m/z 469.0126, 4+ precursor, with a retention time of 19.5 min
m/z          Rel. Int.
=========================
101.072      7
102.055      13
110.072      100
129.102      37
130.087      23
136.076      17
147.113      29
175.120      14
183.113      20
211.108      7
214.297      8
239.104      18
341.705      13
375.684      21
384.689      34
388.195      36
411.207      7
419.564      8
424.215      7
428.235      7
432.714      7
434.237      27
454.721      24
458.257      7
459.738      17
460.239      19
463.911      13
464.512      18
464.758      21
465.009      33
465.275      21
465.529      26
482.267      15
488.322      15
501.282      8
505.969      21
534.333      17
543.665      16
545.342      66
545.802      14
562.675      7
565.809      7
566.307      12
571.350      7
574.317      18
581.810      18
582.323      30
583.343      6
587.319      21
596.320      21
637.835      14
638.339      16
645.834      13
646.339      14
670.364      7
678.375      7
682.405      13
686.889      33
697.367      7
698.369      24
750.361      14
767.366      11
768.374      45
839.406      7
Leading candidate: RGSSLPARHQTHGSLLR - 0.90
Modified residues: none; Calculated mass: 1872.0191 Da; Precursor mass error: +1.2 ppm; Intensity explained: 37%; Taxon: Mus musculus
Peak labels: [(101.072, "imm Q"), (110.072, "imm H"), (175.120, "y1+"), (341.705, "y6++"), (388.195, "b4+"), (458.257, "y12+++"), (464.512, "precursor-H2O++++"), (464.758, "precursor-NH3++++"), (465.009, "precursor-NH3++++ isotope"), (488.322, "y4+"), (501.282, "b5+"), (545.342, "y5+"), (545.802, "b10++"), (587.319, "b11-H2O++"), (596.320, "b11++"), (678.375, "y12-NH3++"), (682.405, "y6+"), (686.889, "y12++")]

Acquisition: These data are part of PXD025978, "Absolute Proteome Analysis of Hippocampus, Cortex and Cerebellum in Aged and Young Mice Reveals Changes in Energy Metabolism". organism=Mus musculus. The sample: strain: C57BL/10J; extract: SDS lysate, MED FASP LysC and trypsin digest. The protease here was trypsin. MS/MS on Q Exactive HF, fragmentation by HCD.